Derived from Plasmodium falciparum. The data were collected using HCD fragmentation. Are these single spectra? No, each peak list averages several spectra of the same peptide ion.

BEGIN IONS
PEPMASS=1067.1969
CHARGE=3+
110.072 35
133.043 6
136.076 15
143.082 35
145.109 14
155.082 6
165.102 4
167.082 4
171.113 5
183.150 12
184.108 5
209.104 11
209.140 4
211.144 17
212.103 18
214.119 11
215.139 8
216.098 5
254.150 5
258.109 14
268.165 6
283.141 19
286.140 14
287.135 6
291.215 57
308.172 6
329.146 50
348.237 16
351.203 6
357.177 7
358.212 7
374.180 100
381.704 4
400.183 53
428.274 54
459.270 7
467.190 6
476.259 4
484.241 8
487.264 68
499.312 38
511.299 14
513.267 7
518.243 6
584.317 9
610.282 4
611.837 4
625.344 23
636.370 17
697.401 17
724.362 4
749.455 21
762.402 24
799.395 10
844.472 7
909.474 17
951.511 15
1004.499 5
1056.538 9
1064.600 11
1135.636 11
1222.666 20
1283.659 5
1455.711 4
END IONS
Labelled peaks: 291.215 y1, 348.237 y2, 511.299 y3, 625.344 y4, 762.402 y5, 381.704 y5 2+, 909.474 y6, 1056.538 y7, 1283.659 y9, 1455.711 y11, 374.180 b2, 487.264 b3, 584.317 b4, 697.401 b5, 844.472 b6, 1004.499 b7, 459.270 a3, 155.082 internal PG, 171.113 internal GL, 183.150 internal IP-CO, 211.144 internal IP, 215.139 internal LT, 268.165 internal PGL, 286.140 internal LGD, 358.212 internal PIF, 400.183 internal LGDN, 484.241 internal PGLTD, 518.243 internal PIFC[Carbamidomethyl], 110.072 imm H, 133.043 imm C(cam), 136.076 imm Y, 145.109 cleaved tag
Putative peptide: [iTRAQ4plex]-NDIPIFC[Carbamidomethyl]PGLTDGSLGDNLFFHNYGK[iTRAQ4plex] (prob. 99%)
Modified residues: an iTRAQ 4-plex tag on the N-terminus, carbamidomethylation on C7 and an iTRAQ 4-plex tag on K26
Chemical formula: C140[13C]6H215N35[15N]2O42S
Monoisotopic mass: 3198.5688 Da
Intensity explained: 58%
Bond coverage: 15 of 25